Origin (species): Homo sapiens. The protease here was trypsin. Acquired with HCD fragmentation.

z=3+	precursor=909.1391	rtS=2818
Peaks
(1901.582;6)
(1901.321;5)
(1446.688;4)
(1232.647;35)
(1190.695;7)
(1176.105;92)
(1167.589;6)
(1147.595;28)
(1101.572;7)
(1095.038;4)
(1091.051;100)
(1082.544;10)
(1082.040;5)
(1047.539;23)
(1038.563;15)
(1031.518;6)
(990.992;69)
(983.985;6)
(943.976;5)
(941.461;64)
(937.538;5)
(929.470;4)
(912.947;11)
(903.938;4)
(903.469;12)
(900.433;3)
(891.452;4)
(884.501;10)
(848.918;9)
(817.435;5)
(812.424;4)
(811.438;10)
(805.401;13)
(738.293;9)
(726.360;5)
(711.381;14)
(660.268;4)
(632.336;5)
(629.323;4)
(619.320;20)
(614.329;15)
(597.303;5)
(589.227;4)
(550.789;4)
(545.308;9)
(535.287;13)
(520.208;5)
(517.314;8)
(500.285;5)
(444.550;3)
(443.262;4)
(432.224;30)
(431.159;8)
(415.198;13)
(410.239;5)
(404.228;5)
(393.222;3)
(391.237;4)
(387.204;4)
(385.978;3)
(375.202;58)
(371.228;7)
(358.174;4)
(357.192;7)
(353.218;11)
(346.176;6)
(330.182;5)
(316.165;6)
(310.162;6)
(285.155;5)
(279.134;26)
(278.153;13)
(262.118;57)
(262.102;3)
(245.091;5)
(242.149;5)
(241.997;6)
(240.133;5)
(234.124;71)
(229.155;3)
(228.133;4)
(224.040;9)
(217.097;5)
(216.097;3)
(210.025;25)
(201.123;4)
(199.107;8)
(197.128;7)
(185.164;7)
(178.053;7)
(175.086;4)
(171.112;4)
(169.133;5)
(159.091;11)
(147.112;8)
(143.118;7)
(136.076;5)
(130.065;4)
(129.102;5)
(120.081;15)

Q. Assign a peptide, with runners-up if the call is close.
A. NFLGISIVGQSNERGDGGIYIGSIMK
How sure: high

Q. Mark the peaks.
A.
- 120.081: Imm-F
- 129.102: y_1-H2O
- 136.076: Imm-Y
- 143.118: internal LG-CO
- 147.112: y_1
- 171.112: internal LG
- 201.123: internal IS
- 216.097: internal QS
- 228.133: internal GGI
- 234.124: a_2
- 245.091: b_2-NH3
- 262.118: b_2
- 278.153: y_2
- 285.155: internal VGQ
- 357.192: b_3-H2O
- 358.174: b_3-NH3
- 371.228: internal LGIS
- 375.202: b_3
- 391.237: y_3
- 404.228: a_4
- 415.198: b_4-NH3
- 432.224: b_4
- 517.314: a_5
- 535.287: y_5
- 545.308: b_5
- 614.329: b_6-H2O
- 632.336: b_6
- 805.401: y_15++
- 811.438: y_7
- 848.918: y_16++
- 903.469: prec-NH3+++
- 903.938: y_17-H2O++
- 912.947: y_17++
- 941.461: y_18++
- 990.992: y_19++
- 1038.563: y_10
- 1047.539: y_20++
- 1082.040: y_21-H2O++
- 1082.544: y_21-NH3++
- 1091.051: y_21++
- 1147.595: y_22++
- 1167.589: y_23-NH3++
- 1176.105: y_23++
- 1232.647: y_24++